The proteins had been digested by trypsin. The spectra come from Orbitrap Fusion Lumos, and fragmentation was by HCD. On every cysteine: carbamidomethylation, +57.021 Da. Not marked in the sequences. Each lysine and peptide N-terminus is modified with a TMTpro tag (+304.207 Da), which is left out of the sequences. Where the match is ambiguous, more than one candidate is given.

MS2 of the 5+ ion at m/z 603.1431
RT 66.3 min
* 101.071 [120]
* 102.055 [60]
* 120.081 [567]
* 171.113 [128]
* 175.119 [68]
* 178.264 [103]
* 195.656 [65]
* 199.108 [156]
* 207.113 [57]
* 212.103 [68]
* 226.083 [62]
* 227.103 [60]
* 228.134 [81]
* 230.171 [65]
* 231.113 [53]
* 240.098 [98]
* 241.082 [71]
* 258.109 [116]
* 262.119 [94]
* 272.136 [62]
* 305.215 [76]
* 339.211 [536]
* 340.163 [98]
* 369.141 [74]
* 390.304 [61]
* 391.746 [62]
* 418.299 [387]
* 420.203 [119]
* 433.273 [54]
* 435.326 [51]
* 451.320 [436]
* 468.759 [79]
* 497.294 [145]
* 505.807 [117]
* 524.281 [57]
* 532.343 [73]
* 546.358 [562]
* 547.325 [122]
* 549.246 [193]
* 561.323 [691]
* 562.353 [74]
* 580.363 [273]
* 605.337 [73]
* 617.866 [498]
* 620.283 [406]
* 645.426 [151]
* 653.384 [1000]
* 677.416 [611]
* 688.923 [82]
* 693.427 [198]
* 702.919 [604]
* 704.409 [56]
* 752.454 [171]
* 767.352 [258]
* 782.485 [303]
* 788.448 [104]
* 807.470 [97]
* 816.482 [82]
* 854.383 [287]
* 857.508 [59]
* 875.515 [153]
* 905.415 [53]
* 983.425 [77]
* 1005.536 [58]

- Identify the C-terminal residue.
  Lysine (K)

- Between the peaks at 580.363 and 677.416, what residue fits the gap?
  Gap of 97.053 observed, consistent with residue mass 97.053 for proline (P).

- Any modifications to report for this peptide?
  No reportable modification.

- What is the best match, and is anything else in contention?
  QVIHPNQIAVVQEQFTPTPEK (prob. 99%)

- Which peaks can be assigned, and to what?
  [(653.384, "b9++"), (561.323, "b7++"), (677.416, "y3"), (702.919, "b10++"), (120.081, "imm. F"), (339.211, "y3++"), (617.866, "b8++"), (451.320, "y1"), (782.485, "b4"), (580.363, "y2"), (752.454, "b11++"), (199.108, "internal-TP"), (875.515, "y5"), (645.426, "b3"), (497.294, "b6++"), (171.113, "internal-AV"), (101.071, "imm. Q"), (258.109, "internal-QE"), (240.098, "internal-QE-H2O"), (340.163, "internal-PNQ"), (807.470, "b12-H2O++"), (816.482, "b12++"), (228.134, "internal-VQ"), (305.215, "whole tag"), (562.353, "y2-H2O"), (532.343, "b2"), (212.103, "internal-PN"), (391.746, "b4++"), (227.103, "internal-PE"), (102.055, "imm. E"), (857.508, "y5-H2O"), (524.281, "internal-PNQIA"), (433.273, "b1")]

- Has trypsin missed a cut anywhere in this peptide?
  Count: 0.

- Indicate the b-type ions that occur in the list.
  b1, b2, b3, b4, b6, b7, b8, b9, b10, b11 and b12.

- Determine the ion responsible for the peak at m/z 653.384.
  m/z 653.384 = b9++; the first 9 residues (QVIHPNQIA), charge 2+.

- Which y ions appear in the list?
  y1, y2, y3 and y5.